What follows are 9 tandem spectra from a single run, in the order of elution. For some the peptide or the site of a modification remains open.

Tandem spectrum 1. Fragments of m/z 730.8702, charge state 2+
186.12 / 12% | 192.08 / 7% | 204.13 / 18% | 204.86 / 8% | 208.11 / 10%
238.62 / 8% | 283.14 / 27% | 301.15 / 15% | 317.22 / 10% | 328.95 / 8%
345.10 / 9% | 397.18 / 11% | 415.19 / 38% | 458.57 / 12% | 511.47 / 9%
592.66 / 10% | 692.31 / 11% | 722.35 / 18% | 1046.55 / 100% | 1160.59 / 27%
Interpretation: DGKNPTSTNQTLGK
Estimated probability: 0.90
Precursor mass error: -0.6 ppm; Matched intensity: 75%
Peak labels: 204.13 y2 | 317.22 y3 | 1046.55 y10 | 1160.59 y11 | 301.15 b3 | 415.19 b4 | 186.12 y2-H2O | 283.14 b3-H2O | 397.18 b4-H2O | 722.35 precursor-NH3^2+

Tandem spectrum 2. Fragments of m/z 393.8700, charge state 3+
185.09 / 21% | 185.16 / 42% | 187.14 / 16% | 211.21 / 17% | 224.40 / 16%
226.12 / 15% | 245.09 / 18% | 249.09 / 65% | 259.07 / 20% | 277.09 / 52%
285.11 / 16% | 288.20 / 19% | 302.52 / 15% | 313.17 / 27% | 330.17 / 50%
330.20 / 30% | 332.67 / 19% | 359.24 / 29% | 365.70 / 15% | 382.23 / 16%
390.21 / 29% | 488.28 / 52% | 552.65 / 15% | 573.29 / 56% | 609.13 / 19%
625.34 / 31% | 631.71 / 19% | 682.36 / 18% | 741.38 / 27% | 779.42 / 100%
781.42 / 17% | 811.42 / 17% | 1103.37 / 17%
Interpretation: PGVM[Oxidation]PGHEALR
Estimated probability: 0.85
Other contenders: P[Oxidation]GVMPGHEALR, 0.10
The site of the modification is ambiguous.
Precursor mass error: +1.3 ppm; Matched intensity: 33%
Peak labels, assuming the first: 288.20 y2 | 359.24 y3 | 488.28 y4 | 625.34 y5 | 313.17 y5^2+ | 682.36 y6 | 779.42 y7 | 390.21 y7^2+

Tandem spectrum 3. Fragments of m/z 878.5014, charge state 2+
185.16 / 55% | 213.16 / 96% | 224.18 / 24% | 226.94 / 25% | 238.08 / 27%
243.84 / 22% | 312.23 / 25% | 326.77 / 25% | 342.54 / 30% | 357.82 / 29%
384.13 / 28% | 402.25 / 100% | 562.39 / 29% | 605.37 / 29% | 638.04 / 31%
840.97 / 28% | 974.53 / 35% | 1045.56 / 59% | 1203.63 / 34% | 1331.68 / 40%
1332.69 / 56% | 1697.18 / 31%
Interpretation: IVVLGAGTAGTIVSN[Deamidated]NLR
Estimated probability: 0.85
Precursor mass error: -0.5 ppm; Matched intensity: 58%
Peak labels: 402.25 y3 | 974.53 y9 | 1045.56 y10 | 1203.63 y12 | 1331.68 y14 | 213.16 b2 | 312.23 b3 | 185.16 a2 | 1332.69 y14 isotope

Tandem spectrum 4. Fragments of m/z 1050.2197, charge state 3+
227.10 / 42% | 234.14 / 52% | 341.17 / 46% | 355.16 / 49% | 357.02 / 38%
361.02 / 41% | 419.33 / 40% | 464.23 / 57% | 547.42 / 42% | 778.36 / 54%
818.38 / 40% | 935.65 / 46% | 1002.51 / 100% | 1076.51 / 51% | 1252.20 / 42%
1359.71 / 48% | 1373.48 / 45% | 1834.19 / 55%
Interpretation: TSIKPEVVVGNHDELLEALTPEQAITESK picked at isotope +1
Estimated probability: 0.60
Peak labels: 234.14 y2 | 464.23 y4 | 1002.51 y9 | 1359.71 y25^2+ | 355.16 internal-PEQ

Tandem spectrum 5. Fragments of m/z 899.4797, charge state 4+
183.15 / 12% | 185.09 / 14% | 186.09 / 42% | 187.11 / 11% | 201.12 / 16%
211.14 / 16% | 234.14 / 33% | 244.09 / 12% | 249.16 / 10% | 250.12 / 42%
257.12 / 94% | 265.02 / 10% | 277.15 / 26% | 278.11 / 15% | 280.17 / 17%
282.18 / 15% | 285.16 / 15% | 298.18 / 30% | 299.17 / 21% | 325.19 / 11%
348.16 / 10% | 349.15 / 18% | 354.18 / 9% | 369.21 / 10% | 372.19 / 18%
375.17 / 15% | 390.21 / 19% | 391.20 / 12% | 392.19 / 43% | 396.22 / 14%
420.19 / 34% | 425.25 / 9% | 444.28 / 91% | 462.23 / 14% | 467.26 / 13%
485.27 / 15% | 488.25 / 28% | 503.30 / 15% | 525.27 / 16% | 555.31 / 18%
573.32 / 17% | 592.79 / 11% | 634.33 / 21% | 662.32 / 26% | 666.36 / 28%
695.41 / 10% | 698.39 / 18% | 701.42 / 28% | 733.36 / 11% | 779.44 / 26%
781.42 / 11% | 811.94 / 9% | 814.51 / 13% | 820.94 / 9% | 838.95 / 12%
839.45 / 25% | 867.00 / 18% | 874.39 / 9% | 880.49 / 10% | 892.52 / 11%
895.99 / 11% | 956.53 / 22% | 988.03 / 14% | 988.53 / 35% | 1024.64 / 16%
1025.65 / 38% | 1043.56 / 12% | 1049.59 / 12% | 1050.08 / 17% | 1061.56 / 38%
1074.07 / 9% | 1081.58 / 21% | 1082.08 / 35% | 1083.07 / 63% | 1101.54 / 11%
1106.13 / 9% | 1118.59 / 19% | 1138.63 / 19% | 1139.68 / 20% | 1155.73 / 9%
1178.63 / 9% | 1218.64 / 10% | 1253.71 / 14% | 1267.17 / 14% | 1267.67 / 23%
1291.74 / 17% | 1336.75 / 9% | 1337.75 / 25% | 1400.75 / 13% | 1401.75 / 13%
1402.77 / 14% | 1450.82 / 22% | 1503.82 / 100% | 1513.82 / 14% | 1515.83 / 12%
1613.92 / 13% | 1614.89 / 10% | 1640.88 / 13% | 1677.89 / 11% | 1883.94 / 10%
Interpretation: GGELKNVTVYPSLAPALNEHPDINTALIYLGASR picked at isotope +1
Estimated probability: 0.98
Matched intensity: 35%
Peak labels: 390.21 y4 | 503.30 y5 | 666.36 y6 | 779.44 y7 | 892.52 y8 | 1178.63 y11 | 1291.74 y12 | 1503.82 y14 | 1640.88 y15 | 820.94 y15^2+ | 1883.94 y17 | 1083.07 y20^2+ | 1118.59 y21^2+ | 1218.64 y23^2+ | 1267.17 y24^2+ | 244.09 b3 | 485.27 b5 | 698.39 b7 | 1061.56 b10 | 811.94 y15-H2O^2+ | 1074.07 y20-H2O^2+ | 467.26 b5-H2O | 781.42 b8-H2O | 880.49 b9-H2O | 1043.56 b10-H2O | 280.17 internal-PSL-H2O | 282.18 internal-LAP | 298.18 internal-PSL | 299.17 internal-ALN | 348.16 internal-YPS | 369.21 internal-PSLA | 396.22 internal-PALN | 525.27 internal-PALNE | 662.32 internal-PALNEH | 1267.67 y24^2+ isotope

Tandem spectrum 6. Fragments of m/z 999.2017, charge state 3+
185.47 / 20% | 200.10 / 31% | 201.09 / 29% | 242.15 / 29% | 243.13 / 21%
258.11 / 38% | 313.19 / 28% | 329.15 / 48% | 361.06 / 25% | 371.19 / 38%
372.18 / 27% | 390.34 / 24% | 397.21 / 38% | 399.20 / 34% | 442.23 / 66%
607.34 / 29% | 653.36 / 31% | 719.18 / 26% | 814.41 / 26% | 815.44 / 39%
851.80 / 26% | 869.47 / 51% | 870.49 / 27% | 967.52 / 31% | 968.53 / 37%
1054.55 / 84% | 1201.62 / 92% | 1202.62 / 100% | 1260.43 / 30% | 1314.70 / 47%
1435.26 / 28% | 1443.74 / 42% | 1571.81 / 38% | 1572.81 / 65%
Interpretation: AGAELIGKEELAQIQELFSGEKTTLYR picked at isotope +1
Estimated probability: 0.90
Matched intensity: 72%
Peak labels: 653.36 y5 | 967.52 y8 | 1054.55 y9 | 1201.62 y10 | 1314.70 y11 | 1443.74 y12 | 1571.81 y13 | 200.10 b3 | 329.15 b4 | 442.23 b5 | 869.47 b9 | 201.09 internal-AE | 242.15 internal-QI | 243.13 internal-EL | 258.11 internal-QE | 313.19 internal-LAQ | 371.19 internal-IQE | 372.18 internal-EEL | 968.53 y8 isotope | 1202.62 y10 isotope | 1572.81 y13 isotope

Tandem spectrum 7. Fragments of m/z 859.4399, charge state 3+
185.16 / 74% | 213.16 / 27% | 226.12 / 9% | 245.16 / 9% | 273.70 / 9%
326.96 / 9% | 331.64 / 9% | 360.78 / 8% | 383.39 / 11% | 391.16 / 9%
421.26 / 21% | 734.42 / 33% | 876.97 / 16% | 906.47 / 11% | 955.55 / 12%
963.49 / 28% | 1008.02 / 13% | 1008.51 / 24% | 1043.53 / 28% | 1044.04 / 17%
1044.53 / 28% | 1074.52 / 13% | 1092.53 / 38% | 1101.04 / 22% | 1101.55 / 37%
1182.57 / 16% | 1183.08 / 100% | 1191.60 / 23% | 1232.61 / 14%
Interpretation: IVYDAFDIIANKVEGGDALEVFR plus a sodium ion in place of a proton (+21.982 Da), site not determined
Estimated probability: 0.40
Peak labels: 421.26 y3 | 734.42 y6 | 906.47 y8 | 963.49 y9 | 1092.53 y10 | 1191.60 y11 | 1008.02 y18^2+ | 1043.53 y19^2+ | 1101.04 y20^2+ | 1182.57 y21^2+ | 213.16 b2 | 1074.52 y10-H2O | 185.16 a2 | 1008.51 y18^2+ isotope | 1101.55 y20^2+ isotope

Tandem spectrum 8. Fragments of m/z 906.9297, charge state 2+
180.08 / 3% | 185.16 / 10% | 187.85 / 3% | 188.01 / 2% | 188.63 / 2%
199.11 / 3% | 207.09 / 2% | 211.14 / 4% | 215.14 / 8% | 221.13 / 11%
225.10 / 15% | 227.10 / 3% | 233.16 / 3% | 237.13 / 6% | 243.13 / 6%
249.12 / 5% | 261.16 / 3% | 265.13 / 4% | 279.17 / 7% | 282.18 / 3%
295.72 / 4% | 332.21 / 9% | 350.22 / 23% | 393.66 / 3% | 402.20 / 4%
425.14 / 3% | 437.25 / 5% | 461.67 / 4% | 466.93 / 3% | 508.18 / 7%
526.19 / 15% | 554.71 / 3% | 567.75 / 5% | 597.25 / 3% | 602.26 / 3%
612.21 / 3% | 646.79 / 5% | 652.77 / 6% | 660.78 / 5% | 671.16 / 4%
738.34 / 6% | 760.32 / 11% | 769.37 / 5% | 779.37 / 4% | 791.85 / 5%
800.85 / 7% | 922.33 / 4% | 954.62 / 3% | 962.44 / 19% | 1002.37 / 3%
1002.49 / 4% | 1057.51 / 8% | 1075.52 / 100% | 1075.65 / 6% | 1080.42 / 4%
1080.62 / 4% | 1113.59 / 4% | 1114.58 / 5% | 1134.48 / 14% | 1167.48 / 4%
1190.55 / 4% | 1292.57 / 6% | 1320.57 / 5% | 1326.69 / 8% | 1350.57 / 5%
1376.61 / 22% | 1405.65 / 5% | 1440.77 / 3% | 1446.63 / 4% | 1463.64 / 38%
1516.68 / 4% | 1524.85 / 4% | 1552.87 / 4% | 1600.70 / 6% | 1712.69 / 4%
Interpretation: IVHSGEDPYNWLTFI with a sodium ion in place of a proton (+21.982 Da); the site is not settled
Estimated probability: 0.90
Peak labels: 279.17 y2 | 1190.55 y9 | 1376.61 y11 | 1463.64 y12 | 1600.70 y13 | 800.85 y13^2+ | 350.22 b3 | 437.25 b4 | 760.32 b7 | 1134.48 b10 | 567.75 b10^2+ | 1320.57 b11 | 660.78 b11^2+ | 1446.63 y12-NH3 | 791.85 y13-H2O^2+ | 332.21 b3-H2O | 1516.68 b13-H2O | 185.16 a2 | 1292.57 a11

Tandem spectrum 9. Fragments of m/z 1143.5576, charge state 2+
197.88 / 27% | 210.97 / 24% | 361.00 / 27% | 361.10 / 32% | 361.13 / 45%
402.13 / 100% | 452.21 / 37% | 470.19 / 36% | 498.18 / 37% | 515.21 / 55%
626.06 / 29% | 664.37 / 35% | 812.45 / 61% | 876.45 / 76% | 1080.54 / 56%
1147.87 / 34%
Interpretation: NGDDIIYDLSVGFPDLVM[Oxidation]GTK picked at isotope +1
Estimated probability: 0.90
Matched intensity: 64%
Peak labels: 452.21 y4 | 664.37 y6 | 876.45 y8 | 1080.54 y10 | 402.13 b4 | 515.21 b5 | 812.45 y8-CH4SO | 498.18 b5-NH3

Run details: The sample is from Chlorobaculum tepidum TLS. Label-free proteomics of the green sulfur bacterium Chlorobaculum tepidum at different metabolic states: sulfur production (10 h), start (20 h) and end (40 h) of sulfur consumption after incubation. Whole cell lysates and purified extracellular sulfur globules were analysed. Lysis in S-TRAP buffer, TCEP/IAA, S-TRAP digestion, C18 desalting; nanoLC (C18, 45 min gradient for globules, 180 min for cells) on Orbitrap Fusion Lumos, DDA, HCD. Sample details: material: whole cell lysate; time: 40 hours post incubation. Digestion: trypsin. The method of fragmentation was HCD.